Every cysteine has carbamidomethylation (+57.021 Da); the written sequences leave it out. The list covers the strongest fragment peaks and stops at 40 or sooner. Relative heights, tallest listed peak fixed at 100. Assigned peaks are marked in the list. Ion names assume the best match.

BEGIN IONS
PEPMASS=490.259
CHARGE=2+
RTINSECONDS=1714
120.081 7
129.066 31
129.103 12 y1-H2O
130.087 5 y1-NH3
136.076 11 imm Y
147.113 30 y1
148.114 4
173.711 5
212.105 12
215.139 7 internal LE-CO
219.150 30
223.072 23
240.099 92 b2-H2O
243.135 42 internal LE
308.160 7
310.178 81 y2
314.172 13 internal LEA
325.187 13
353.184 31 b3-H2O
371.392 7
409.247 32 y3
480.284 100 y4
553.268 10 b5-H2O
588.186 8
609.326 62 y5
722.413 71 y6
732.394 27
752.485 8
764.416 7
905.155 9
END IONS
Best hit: Q(deam)QLEAVYK, 0.60; alternatively QQ(deam)LEAVYK, 0.40
From protein: Activating transcription factor 7-interacting protein 1 (ATF7IP, Q6VMQ6) | Residues: 24-31

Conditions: The sample under study is from Homo sapiens. Peptides were generated by digestion with trypsin. Fragmentation technique: HCD.